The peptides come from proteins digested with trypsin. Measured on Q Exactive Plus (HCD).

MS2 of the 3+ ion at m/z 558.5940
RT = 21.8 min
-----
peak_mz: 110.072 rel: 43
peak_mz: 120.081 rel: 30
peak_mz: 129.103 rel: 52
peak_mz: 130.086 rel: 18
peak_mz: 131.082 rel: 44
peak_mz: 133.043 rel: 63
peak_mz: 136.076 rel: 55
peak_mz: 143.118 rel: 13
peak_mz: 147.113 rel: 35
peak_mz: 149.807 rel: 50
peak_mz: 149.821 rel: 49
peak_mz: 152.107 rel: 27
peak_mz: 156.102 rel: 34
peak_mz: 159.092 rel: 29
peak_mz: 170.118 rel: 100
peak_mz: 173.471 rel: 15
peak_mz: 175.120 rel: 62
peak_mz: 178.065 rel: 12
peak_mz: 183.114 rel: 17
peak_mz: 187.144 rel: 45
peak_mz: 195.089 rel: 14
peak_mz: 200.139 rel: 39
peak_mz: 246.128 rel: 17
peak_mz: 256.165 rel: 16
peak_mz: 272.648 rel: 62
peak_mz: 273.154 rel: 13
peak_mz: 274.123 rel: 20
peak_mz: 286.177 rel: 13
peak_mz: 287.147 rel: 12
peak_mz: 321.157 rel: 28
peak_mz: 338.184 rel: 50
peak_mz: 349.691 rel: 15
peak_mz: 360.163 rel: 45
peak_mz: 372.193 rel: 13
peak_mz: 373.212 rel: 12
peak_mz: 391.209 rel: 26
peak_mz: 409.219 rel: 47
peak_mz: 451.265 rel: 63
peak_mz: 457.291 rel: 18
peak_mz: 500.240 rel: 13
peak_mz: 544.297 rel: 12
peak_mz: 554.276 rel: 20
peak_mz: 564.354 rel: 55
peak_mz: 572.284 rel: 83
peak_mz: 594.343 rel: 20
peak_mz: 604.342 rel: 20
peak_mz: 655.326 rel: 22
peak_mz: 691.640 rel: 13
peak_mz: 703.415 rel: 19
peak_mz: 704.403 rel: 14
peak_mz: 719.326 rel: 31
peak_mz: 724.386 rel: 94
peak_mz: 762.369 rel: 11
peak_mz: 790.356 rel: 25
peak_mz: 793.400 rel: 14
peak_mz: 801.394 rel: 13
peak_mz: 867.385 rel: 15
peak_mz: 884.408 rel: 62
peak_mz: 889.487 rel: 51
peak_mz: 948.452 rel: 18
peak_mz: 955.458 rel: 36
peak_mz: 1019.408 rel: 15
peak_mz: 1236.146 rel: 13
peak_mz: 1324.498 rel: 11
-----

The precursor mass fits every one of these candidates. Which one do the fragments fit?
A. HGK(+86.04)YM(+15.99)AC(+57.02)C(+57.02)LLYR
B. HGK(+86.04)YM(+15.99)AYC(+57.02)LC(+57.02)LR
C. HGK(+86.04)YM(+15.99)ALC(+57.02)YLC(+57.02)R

Which one? A, HGK(+86.04)YM(+15.99)AC(+57.02)C(+57.02)LLYR.

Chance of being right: 90%
Assignments:
- immonium H, 110.072
- immonium C(cam), 133.043
- immonium Y, 136.076
- y1, 175.120
- b2, 195.089
- internal C(+57.02)L-CO, 246.128
- internal C(+57.02)L, 274.123
- y2-NH3, 321.157
- y2, 338.184
- b5 2+, 360.163
- b3-H2O, 391.209
- b3, 409.219
- y3, 451.265
- b4-H2O, 554.276
- y4, 564.354
- b4, 572.284
- b5-CH4SO, 655.326
- b5, 719.326
- y5, 724.386
- b6, 790.356
- y6-NH3, 867.385
- y6, 884.408
- y7, 955.458